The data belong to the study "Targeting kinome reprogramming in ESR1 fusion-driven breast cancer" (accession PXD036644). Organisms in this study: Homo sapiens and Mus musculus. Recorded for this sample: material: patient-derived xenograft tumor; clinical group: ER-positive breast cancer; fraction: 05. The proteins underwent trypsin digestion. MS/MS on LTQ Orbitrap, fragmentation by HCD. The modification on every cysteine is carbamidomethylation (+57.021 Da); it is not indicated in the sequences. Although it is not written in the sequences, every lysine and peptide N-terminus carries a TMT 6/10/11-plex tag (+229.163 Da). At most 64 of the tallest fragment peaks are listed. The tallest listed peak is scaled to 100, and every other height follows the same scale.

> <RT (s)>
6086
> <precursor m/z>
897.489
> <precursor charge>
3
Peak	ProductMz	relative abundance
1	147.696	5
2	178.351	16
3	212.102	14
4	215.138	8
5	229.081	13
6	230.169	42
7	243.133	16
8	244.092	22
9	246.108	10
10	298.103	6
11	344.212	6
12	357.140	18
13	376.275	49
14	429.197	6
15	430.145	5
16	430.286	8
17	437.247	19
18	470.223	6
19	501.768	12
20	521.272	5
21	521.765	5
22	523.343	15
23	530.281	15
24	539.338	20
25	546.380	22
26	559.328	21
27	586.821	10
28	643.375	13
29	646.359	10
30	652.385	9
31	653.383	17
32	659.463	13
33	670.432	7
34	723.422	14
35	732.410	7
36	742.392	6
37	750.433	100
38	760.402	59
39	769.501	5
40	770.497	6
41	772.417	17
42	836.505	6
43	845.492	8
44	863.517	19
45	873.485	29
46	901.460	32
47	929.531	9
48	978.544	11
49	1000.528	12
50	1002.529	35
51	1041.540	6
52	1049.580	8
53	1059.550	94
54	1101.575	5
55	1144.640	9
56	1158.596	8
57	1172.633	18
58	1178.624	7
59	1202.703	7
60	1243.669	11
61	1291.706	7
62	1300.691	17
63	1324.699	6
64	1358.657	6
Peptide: SLESNLEGLAGVLEADLPNYK, 99%
Modified residues: only the fixed ones | Chemical formula: C114[13C]8H198N26[15N]2O39 | Monoisotopic mass: 2689.4580 Da | Share of listed intensity explained: 63% | Neutral mass: 2689.445 Da | Termini: one end was not made by the enzyme
Matched peaks: [(212.102, "int. PN"), (215.138, "int. LE-CO"), (230.169, "whole tag"), (243.133, "int. LE"), (376.275, "y1+"), (429.197, "int. LEAD"), (430.286, "b2+"), (539.338, "y2+"), (559.328, "b3+"), (646.359, "b4+"), (653.383, "y3+"), (732.410, "a5+"), (742.392, "b5-H2O+"), (750.433, "y4+"), (760.402, "b5+"), (845.492, "a6+"), (863.517, "y5+"), (873.485, "b6+"), (978.544, "y6+"), (1002.529, "b7+"), (1041.540, "b8-H2O+"), (1049.580, "y7+"), (1059.550, "b8+"), (1144.640, "a9+"), (1172.633, "b9+"), (1178.624, "y8+"), (1243.669, "b10+"), (1291.706, "y9+"), (1300.691, "b11+")]